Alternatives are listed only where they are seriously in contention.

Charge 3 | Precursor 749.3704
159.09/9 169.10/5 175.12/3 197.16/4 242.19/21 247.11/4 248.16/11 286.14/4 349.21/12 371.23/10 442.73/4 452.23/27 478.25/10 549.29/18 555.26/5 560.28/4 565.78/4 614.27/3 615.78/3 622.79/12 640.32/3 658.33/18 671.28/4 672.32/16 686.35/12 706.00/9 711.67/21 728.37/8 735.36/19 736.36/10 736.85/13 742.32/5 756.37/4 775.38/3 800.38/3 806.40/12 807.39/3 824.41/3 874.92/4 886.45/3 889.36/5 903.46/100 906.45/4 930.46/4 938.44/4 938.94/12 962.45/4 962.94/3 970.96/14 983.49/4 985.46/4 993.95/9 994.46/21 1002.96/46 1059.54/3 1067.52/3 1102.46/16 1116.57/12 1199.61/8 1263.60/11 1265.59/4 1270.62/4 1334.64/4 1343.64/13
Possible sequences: {"LKEEFQHAM[Oxidation]GGVPAWAETTK": "99%"}
Mods: oxidation on M9 | Molecular formula: C100H152N26O31S | Precursor mass error: +2.5 ppm | Matched intensity: 75% | Backbone bonds with an ion: 17 of 19
Assignments: 903.46 y8, 1002.96 y18^2, 452.23 y8^2, 242.19 b2, 711.67 y19^3, 994.46 y18-NH3^2, 735.36 y6, 549.29 y5, 672.32 b12^2, 970.96 y18-CH4SO^2, 736.85 y14^2 M+1, 1343.64 b12, 1116.57 y11, 349.21 y3, 622.79 b11^2, 806.40 y7, 248.16 y2, 1263.60 y12, 736.36 y14^2, 478.25 y4, 371.23 b3, 159.09 immonium W, 993.95 y18-H2O^2, 1199.61 y12-CH4SO, 555.26 int PAWAE, 169.10 int PA, 983.49 b8, 1334.64 y13, 938.44 y17^2, 756.37 b14^2, 565.78 b9^2, 1059.54 y10, 614.27 b11-NH3^2, 800.38 y15^2

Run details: Taxonomy: Homo sapiens. Proteins were proteolysed with trypsin. Fragmented using HCD.